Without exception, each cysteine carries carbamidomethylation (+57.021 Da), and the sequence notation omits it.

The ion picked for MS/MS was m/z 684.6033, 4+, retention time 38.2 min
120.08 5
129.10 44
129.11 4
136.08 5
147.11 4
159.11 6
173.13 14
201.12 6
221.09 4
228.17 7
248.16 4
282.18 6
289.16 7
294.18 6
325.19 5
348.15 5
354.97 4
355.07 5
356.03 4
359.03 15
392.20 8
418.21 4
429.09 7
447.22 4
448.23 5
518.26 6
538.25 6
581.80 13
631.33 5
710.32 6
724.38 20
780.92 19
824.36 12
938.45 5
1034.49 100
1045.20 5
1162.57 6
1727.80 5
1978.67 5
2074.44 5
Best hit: ISTDKETNEGVLSVVKPLNYEENR as its M+1 isotope (confidence 90%)
Modifications: none
Chemical formula: C117H192N32O43
Source protein: Desmocollin-3 (DSC3, Q14574)
Organism: Homo sapiens
Neutral mass: 2734.384 Da (M+1 peak)
Peaks accounted for: y2 289.16, y3 418.21, y5 710.32, y6 824.36, y8 1034.49, y9 1162.57, y9 2+ 581.80, y10 2+ 631.33, y12 2+ 724.38, y13 2+ 780.92, b2 201.12, b10 2+ 538.25, a2 173.13, internal VK 228.17, internal PLN 325.19, Imm-Y 136.08

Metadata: The analysed material came from Homo sapiens. Protein cleavage by trypsin. Ions fragmented via HCD.